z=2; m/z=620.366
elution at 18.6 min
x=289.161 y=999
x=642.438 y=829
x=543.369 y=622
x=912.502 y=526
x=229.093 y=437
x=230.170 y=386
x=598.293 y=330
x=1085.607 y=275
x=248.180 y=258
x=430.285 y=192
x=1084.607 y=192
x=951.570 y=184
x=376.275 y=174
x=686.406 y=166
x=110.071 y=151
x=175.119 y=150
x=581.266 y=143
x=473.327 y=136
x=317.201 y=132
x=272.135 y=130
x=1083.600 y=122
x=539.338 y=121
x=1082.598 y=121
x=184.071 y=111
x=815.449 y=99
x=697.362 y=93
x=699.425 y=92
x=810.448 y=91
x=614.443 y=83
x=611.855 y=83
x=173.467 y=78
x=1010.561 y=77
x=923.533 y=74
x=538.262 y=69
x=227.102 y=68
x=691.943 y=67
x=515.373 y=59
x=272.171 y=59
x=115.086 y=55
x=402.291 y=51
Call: (+229.16)-SLLVPPDNR
Reliability: firm
Modifications: a TMT 6/10/11-plex tag on the N-terminus | Calculated mass: 1238.7186 Da | Backbone bonds with an ion: 6 of 8 | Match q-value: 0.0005 | Protein's organism: Chaetomium thermophilum | Precursor neutral mass: 1238.717 Da
Fragment assignments: y1 = 175.12 | tag ion = 230.17 | y2-NH3 = 272.14 | y2 = 289.16 | b1 = 317.20 | a2 = 402.29 | b2 = 430.29 | a3 = 515.37 | b3 = 543.37 | y5-NH3 = 581.27 | y5 = 598.29 | p-NH3(2+) = 611.86 | a4 = 614.44 | b4 = 642.44 | y6 = 697.36 | y7 = 810.45 | y8 = 923.53 | b7 = 951.57

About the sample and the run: Sample: Thermochaetoides thermophila. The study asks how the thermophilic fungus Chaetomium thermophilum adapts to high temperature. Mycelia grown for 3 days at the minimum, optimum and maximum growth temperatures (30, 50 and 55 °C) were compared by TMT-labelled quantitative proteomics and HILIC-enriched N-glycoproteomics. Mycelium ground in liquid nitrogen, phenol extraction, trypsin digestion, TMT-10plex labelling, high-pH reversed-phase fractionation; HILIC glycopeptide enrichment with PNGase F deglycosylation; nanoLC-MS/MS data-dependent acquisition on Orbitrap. Recorded for this sample: strain: CGMCC 3.17990; material: mycelium; medium: CCM medium; time: 3 days growth; temperature: 30, 50 and 55 °C mixed in one TMT set; fraction: 12. Proteins were proteolysed with trypsin. Fragmentation: HCD; instrument: Q Exactive Plus.